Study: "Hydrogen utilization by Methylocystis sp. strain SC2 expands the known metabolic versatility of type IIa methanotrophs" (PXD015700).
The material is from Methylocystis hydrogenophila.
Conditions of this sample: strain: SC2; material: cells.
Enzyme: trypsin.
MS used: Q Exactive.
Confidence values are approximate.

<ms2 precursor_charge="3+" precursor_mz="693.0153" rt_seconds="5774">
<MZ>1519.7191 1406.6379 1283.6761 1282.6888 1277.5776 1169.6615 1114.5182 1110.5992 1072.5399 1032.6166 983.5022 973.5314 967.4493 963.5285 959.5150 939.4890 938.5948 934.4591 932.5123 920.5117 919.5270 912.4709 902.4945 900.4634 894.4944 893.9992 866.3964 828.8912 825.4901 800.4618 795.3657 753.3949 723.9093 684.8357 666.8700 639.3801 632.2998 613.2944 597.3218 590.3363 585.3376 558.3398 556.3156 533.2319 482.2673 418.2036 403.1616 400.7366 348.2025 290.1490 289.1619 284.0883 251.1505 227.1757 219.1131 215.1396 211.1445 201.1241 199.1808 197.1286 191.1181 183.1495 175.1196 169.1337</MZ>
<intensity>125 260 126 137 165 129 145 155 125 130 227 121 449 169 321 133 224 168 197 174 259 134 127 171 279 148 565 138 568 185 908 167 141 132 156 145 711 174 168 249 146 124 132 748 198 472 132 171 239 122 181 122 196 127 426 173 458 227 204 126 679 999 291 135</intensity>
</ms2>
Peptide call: PLPIHIEYFTAYVDEGGR, 0.99
Modifications: none
Elemental formula: C97H141N23O28
Monoisotopic mass: 2076.0316 Da
Explained intensity: 53%
Measured neutral mass: 2076.024 Da
Fragment matches: 175.1196: y1; 289.1619: y3; 418.2036: y4; 533.2319: y5; 632.2998: y6; 795.3657: y7; 866.3964: y8; 967.4493: y9; 1114.5182: y10; 1277.5776: y11; 1406.6379: y12; 1519.7191: y13; 828.8912: y14(2+); 211.1445: b2; 558.3398: b5; 800.4618: b7; 400.7366: b7(2+); 963.5285: b8; 482.2673: b8(2+); 1110.5992: b9; 1282.6888: b11; 597.3218: b10-18(2+); 183.1495: a2; 251.1505: int. IH; 348.2025: int. PIH; 753.3949: int. PIHIEY